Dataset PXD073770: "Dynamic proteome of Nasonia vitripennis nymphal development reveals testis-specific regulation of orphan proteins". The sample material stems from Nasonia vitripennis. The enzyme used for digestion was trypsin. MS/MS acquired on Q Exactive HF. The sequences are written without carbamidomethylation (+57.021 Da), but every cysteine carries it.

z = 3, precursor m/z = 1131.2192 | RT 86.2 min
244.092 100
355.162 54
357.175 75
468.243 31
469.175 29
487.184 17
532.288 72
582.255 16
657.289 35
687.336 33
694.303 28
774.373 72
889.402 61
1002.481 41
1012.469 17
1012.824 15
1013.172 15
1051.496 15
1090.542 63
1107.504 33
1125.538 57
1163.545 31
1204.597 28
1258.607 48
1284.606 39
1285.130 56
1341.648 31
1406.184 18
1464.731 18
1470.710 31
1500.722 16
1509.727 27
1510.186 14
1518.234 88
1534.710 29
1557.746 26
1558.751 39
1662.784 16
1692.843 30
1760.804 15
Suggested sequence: QDLPQEILELFNEHQGEIQQIDSPNATER
ID confidence: probable
Elemental formula: C145H227N41O53 | Calculated mass: 3390.6328 Da | Error: +0.9 ppm | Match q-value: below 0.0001
Peak assignments:
mz,ion
687.336,y6
774.373,y7
889.402,y8
1002.481,y9
1258.607,y11
1500.722,y13
1557.746,y14
1163.545,y20²⁺
1284.606,y22²⁺
1518.234,y26²⁺
244.092,b2
357.175,b3
1509.727,y26-NH3²⁺
694.303,b6-NH3
1125.538,p-NH3³⁺
355.162,PQE internal
468.243,LPQE internal
1558.751,y14+i